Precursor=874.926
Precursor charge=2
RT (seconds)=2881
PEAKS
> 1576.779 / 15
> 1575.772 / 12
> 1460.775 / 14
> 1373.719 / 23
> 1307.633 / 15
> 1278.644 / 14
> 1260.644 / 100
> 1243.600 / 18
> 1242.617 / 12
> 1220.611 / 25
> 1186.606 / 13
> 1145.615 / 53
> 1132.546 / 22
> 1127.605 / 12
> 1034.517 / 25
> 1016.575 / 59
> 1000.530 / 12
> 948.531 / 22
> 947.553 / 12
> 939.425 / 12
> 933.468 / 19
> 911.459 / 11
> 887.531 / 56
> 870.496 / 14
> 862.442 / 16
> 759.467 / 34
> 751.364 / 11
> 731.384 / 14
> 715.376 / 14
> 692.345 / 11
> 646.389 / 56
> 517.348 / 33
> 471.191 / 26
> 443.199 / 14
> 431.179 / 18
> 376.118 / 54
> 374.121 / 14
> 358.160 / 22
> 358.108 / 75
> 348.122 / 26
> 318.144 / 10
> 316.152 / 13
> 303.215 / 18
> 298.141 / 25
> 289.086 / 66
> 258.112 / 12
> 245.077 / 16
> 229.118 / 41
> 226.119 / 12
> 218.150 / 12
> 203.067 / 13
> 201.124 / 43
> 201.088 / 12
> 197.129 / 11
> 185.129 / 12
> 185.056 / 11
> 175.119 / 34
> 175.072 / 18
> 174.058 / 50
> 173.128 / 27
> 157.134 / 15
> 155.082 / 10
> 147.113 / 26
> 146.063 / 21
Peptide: (ac)-MDSLDEEQIETLRK (very strong, 99%)
Mods: acetylation on the N-terminus
Theoretical neutral mass: 1747.8298 Da
Share of listed intensity explained: 71%
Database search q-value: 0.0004
Observed mass: 1747.837 Da
Peak identities: 1260.644 -> y_10; 358.108 -> b_3-H2O; 289.086 -> b_2; 1016.575 -> y_8; 887.531 -> y_7; 646.389 -> y_5; 376.118 -> b_3; 1145.615 -> y_9; 174.058 -> b_1; 201.124 -> int SL; 229.118 -> int LD; 759.467 -> y_6; 517.348 -> y_4; 173.128 -> int SL-CO; 471.191 -> b_4-H2O; 147.113 -> y_1; 348.122 -> a_3; 298.141 -> int DSL-H2O; 1373.719 -> y_11; 358.160 -> int LDE; 146.063 -> a_1; 175.072 -> int DS-CO; 431.179 -> int DSLD; 303.215 -> y_2; 245.077 -> int DE; 1576.779 -> y_13 isotope; 1460.775 -> y_12; 870.496 -> y_7-NH3; 374.121 -> int DEE; 203.067 -> int DS; 316.152 -> int DSL; 1575.772 -> y_13; 1127.605 -> y_9-H2O; 185.056 -> int DS-H2O

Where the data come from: Sample details: organism: Pseudodiploria strigosa; material: coral nubbin (tissue with skeleton). Proteolytic enzyme: trypsin. Recorded on Orbitrap Fusion Lumos.